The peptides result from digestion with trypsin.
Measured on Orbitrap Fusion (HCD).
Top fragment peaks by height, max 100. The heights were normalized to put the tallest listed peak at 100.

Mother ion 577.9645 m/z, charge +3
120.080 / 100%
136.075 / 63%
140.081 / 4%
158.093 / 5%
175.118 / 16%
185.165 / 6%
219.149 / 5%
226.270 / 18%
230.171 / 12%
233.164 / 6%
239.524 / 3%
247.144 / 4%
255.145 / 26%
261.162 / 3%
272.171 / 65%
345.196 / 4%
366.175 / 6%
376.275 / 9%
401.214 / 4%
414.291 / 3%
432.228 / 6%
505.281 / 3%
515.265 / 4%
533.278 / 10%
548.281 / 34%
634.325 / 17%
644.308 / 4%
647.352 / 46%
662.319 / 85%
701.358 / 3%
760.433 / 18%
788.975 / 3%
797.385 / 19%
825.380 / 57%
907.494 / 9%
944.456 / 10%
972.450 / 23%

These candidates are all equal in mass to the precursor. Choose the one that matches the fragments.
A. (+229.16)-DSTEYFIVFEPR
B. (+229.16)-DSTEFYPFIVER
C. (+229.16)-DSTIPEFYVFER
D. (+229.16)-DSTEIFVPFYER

Option A, (+229.16)-DSTEYFIVFEPR. Matched b and y ions per candidate: 13 for A, 7 for B, 4 for C and 5 for D.

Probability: 0.99
Marked peaks:
mz,ion
120.080,F immonium
662.319,b4
272.171,y2
136.075,Y immonium
825.380,b5
647.352,y5
548.281,y4
255.145,y2-NH3
972.450,b6
797.385,a5
760.433,y6
634.325,a4
175.118,y1
230.171,tag ion
533.278,b3
944.456,a6
907.494,y7
233.164,FI-CO internal
432.228,b2
158.093,y1-NH3
219.149,VF-CO internal
515.265,b3-H2O
644.308,b4-H2O
345.196,b1
247.144,VF internal
401.214,y3
505.281,a3
261.162,FI internal